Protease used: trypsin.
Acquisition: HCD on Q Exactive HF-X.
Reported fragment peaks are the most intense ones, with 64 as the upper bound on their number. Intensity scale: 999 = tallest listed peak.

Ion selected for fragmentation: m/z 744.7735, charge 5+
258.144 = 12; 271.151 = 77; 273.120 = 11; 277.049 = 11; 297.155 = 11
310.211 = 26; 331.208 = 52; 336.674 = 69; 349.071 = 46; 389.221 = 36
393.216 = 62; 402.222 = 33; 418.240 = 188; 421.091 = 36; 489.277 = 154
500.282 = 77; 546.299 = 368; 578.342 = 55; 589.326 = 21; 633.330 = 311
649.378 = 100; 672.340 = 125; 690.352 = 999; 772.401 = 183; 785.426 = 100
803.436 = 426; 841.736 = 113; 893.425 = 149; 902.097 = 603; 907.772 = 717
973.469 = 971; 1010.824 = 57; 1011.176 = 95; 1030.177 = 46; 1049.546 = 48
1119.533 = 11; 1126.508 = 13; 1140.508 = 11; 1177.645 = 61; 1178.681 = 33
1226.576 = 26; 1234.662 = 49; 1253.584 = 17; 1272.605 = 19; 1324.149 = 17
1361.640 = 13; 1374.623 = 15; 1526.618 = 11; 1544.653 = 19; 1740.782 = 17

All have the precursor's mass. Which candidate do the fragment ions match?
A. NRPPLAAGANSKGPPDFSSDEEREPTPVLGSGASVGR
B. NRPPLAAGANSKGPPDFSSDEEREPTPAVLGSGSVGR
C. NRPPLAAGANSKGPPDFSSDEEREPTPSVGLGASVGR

NRPPLAAGANSKGPPDFSSDEEREPTPVLGSGASVGR (A). The matched b and y ions number 22 for A, 16 for B and 18 for C.

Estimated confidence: secure
Assigned peaks:
690.352: y8
907.772: b26³⁺
803.436: y9
546.299: y6
633.330: y7
418.240: y4
772.401: b16²⁺
489.277: y5
672.340: y8-H2O
841.736: b24³⁺
785.426: y9-H2O
649.378: b6
271.151: b2
500.282: y11²⁺
336.674: y8-H2O²⁺
393.216: b12³⁺
1177.645: b12
578.342: b5
331.208: y3
1234.662: b13
1049.546: b11
389.221: b8²⁺
402.222: y9²⁺
310.211: PVL internal
589.326: b12²⁺
1253.584: b24-NH3²⁺
258.144: LGS internal
1119.533: b22²⁺
273.120: ANS internal